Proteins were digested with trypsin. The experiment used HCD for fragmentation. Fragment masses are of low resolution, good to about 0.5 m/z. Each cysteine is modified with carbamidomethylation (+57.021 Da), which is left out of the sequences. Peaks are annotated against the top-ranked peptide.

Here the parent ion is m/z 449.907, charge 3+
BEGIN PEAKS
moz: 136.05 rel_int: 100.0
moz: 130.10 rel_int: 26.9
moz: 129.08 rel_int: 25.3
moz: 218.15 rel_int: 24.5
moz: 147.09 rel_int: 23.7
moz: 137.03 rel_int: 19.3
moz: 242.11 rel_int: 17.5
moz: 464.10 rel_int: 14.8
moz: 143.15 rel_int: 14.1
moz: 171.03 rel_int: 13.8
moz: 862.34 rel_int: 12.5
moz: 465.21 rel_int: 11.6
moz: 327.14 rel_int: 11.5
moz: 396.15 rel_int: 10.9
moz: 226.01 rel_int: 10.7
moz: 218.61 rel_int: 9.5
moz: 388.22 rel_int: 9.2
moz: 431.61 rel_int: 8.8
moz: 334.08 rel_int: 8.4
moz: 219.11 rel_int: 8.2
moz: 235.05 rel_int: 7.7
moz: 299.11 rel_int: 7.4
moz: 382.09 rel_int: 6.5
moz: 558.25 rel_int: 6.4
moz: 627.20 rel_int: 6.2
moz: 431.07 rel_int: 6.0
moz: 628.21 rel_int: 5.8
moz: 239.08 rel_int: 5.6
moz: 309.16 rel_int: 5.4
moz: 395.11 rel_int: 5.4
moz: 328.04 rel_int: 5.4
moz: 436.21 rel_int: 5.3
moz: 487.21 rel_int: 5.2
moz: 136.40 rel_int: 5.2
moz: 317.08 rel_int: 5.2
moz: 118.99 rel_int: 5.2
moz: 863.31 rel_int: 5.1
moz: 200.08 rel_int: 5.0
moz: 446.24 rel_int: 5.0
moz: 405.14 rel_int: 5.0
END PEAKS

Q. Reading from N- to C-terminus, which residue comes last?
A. The residue is lysine (K).

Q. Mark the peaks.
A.
129.08 y1-H2O
130.10 y1-NH3
136.05 Y immonium
147.09 y1
200.08 y2-H2O
218.15 y2
226.01 b2
309.16 b3-H2O
317.08 y3
327.14 b3
388.22 y4
396.15 b6(2+)
431.61 b7(2+)
436.21 a4
446.24 b4-H2O
464.10 b4
487.21 y5
558.25 y6
627.20 b5

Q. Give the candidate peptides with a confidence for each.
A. PQTHYYAVAVAK (confidence 99%)

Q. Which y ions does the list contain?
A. y1, y2, y3, y4, y5 and y6.